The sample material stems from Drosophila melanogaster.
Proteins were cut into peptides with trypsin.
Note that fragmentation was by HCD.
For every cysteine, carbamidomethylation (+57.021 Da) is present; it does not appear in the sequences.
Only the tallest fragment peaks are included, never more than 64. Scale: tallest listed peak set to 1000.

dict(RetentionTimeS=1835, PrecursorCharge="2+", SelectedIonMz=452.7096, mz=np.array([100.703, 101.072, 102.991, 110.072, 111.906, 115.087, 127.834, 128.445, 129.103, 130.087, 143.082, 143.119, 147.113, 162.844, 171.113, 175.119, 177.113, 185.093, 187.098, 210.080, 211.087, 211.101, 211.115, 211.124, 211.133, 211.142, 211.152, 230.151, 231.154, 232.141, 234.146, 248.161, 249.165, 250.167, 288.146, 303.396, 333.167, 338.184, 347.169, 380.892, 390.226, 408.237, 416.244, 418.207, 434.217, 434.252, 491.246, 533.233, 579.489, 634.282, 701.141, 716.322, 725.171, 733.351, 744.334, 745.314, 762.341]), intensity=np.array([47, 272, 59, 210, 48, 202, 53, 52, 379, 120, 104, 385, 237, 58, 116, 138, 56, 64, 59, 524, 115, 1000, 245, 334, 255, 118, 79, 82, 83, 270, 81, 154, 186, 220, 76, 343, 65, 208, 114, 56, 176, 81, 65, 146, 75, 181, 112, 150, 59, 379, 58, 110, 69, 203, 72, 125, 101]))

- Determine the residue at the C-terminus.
  Arginine (R)

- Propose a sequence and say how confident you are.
  #1 AAQTDADGR | 0.99

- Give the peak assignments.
  101.072 [imm Q] | 115.087 [a2] | 143.082 [b2] | 175.119 [y1] | 232.141 [y2] | 347.169 [y3] | 418.207 [y4] | 533.233 [y5] | 634.282 [y6] | 744.334 [y7-H2O] | 745.314 [y7-NH3] | 762.341 [y7]

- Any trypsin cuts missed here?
  There are none.

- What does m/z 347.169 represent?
  The peak at m/z 347.169 comes from y3, that is, the last 3 residues (DGR), charge 1+.

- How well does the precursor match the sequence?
  By calculation the m/z is 452.7096, which means an error of 0.0 ppm.